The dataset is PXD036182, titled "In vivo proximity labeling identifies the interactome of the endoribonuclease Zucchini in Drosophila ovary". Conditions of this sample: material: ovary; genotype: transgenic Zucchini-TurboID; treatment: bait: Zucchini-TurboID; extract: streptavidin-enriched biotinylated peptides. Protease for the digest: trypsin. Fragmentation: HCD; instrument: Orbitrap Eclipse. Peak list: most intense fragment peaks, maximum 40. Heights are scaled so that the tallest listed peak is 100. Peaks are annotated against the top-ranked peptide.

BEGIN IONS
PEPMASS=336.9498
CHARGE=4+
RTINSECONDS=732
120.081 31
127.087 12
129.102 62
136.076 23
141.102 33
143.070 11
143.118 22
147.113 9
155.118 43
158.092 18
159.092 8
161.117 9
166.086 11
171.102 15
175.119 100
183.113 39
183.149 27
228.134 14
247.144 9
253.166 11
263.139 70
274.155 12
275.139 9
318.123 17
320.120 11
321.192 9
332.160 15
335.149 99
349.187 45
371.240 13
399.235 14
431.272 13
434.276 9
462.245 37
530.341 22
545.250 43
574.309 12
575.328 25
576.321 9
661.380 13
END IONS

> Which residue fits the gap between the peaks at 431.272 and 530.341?
The difference is 99.069, which corresponds to valine (V), residue mass 99.068.

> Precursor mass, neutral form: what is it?
The expression (m/z − 1.00728) × 4 evaluates to 1343.770 Da.

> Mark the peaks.
b2-NH3++ (127.087), y1-NH3 (158.092), y1 (175.119), b2-NH3 (253.166), a3 (371.240), b3 (399.235), y3 (431.272), y4 (530.341), y5 (661.380)

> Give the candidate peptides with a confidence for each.
IRELTAMVQKR
Estimated confidence: confident
Alternative assignments: none